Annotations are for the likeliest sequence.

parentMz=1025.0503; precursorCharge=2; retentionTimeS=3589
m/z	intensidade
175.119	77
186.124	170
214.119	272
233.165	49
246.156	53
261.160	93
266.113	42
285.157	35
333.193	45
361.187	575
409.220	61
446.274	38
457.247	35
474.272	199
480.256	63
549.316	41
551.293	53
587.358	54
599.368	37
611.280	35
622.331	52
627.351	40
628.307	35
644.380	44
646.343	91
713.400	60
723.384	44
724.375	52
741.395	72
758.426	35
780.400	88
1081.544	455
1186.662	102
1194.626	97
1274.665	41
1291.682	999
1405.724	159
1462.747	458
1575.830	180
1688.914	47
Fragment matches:
1291.68,y13
361.19,b3
1462.75,y15
1081.54,y11
214.12,b2
474.27,b4
1575.83,y16
186.12,a2
1405.72,y14
1194.63,y12
261.16,int FL
646.34,y13++
780.40,y8
175.12,y1
741.40,b7-NH3
480.26,y4
409.22,y3
587.36,b5
246.16,y2
551.29,y5
622.33,y6
233.17,int FL-CO
1688.91,y17
333.19,a3
644.38,b6
723.38,y7
1274.67,y13-NH3
627.35,b6-NH3
446.27,a4
285.16,int LGN
758.43,b7
457.25,b4-NH3
Peptide call: NVFLLGNPLGPFGTAAAYAR, probability 99%
Mods: none | Elemental formula: C96H145N25O25 | Calculated monoisotopic mass: 2048.0843 Da | Mass error: +0.8 ppm | Share of listed intensity explained: 92% | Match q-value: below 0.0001 | Protein match: Amino acid ABC transporter (FRAAL3532, Q0RJY5) | Protein positions: 176-195 | Organism: Frankia alni | Neutral mass: 2048.086 Da

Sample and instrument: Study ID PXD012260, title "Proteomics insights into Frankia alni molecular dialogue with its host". The sample comes from Frankia alni ACN14a. Experimental condition: strain: ACN14a. Enzymatic digestion was performed using trypsin. Mass spectrometer: Q Exactive.